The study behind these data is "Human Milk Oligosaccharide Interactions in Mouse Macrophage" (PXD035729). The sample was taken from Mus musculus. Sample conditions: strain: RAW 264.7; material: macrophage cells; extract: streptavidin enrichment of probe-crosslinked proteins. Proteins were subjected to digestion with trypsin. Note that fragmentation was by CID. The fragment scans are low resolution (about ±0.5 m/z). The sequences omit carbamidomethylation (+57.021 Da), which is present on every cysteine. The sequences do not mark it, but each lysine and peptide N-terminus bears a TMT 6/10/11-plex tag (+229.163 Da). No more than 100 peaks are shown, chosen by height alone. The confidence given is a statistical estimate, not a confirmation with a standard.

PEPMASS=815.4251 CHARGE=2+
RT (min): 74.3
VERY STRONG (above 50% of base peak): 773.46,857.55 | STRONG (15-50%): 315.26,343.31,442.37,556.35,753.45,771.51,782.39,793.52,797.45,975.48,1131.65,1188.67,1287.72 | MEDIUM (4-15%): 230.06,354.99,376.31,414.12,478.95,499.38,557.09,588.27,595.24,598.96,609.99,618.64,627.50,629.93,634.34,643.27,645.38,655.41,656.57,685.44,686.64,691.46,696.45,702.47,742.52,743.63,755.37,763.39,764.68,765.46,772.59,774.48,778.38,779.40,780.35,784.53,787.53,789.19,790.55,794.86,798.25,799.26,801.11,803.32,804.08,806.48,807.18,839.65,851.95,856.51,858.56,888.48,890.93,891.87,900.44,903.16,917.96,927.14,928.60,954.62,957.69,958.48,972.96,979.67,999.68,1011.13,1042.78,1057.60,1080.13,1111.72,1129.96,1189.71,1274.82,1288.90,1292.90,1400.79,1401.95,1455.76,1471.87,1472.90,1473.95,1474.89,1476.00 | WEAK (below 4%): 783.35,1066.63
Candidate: IVGGVSDANSYYR
Confidence in the match: high
Calculated mass: 1628.8361 Da; Error: -0.3 ppm; Explained intensity: 52%; Backbone bonds with an ion: 10 of 12; Protein match: Trimeric intracellular cation channel type B (Tmem38b, Q9DAV9); Species: Mus musculus; Measured neutral mass: 1628.836 Da; Order taken from the database: S10-Y12
Ions assigned: 588.27 y4; 702.47 y5; 773.46 y6; 888.48 y7; 975.48 y8; 1131.65 y10; 1188.67 y11; 1287.72 y12; 343.31 b1; 442.37 b2; 499.38 b3; 556.35 b4; 655.41 b5; 742.52 b6; 857.55 b7; 928.60 b8; 1042.78 b9; 1455.76 b12; 685.44 y5-NH3; 755.37 y6-H2O; 1057.60 y9-NH3; 1111.72 b10-H2O; 315.26 a1; 627.50 a5; 806.48 precursor-H2O++; 656.57 b5 13C; 774.48 y6 13C; 858.56 b7 13C; 1189.71 y11 13C; 1288.90 y12 13C